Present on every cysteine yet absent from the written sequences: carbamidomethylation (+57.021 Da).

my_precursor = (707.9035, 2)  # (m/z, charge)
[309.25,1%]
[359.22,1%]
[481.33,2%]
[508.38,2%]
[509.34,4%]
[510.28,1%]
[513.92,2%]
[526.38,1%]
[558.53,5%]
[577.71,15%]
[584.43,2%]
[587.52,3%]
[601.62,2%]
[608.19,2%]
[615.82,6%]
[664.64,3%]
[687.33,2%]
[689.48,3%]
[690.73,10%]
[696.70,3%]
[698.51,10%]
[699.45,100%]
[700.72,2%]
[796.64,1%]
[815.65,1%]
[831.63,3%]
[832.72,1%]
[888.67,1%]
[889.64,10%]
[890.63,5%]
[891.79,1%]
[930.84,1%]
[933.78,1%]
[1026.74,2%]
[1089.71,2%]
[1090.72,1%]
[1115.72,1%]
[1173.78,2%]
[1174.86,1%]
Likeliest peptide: QLFHPEQLITGK[Label:2H(4)] 50%; else QIFHPEQLITGK[Label:2H(4)] 10%
These differ only by I and L, which have the same mass.
Fragment matches for the leading candidate: 889.64 is y_8; 1026.74 is y_9; 587.52 is y_10++; 509.34 is b_4-NH3; 698.51 is p-H2O++; 510.28 is b_4-NH3 13C; 890.63 is y_8 13C

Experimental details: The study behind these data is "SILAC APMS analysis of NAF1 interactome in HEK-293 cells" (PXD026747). Organism of origin: Homo sapiens. Affinity purification of GFP-tagged H/ACA RNP proteins (NAF1, NHP2, GAR1) from inducible HEK293 cells with SILAC labelling against control cells without the tagged protein. The aim is to map the interactome and the assembly intermediates of box H/ACA RNPs. Recorded for this sample: strain: Flp-In T-REx 293; material: cells; time: 3 h induction. Digestion enzyme: trypsin. Source instrument: LTQ Orbitrap Elite. Expect fragment mass errors of up to 0.5 m/z.